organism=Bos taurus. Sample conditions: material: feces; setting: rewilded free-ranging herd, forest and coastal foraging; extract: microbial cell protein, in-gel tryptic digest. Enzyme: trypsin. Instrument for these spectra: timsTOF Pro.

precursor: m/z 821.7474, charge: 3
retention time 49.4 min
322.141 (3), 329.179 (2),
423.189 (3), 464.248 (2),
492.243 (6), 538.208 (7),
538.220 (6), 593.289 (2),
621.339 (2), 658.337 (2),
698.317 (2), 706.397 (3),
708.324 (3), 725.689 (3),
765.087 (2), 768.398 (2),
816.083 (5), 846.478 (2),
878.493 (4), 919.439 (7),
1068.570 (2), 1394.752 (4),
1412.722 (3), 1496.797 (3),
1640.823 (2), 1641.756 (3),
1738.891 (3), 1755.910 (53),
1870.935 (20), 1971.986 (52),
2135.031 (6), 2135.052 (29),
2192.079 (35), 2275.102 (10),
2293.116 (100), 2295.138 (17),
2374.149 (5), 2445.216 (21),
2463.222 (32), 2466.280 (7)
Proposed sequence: AVTGYTDPYTGQQISLFQAM[+15.9949]KK
Estimated probability: 0.90
PTMs: oxidation on M20
Molecular formula: C110H171N27O35S
Share of listed intensity explained: 79%
Bonds covered: 9 of 21
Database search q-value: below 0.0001
Source protein: Epiplakin 1 (EPPK1, A0A3Q1LMV9)
Matched peaks: 621.339: y5, 768.398: y6, 1394.752: y12, 1755.910: y15, 1870.935: y16, 1971.986: y17, 2135.052: y18, 2192.079: y19, 2293.116: y20, 329.179: b4, 492.243: b5, 593.289: b6, 708.324: b7, 1640.823: y14-H2O, 1738.891: y15-NH3, 2275.102: y20-H2O, 2374.149: y21-H2O, 464.248: a5, 816.083: p-NH3^3+, 2463.222: p, 322.141: TGY internal, 423.189: TGYT internal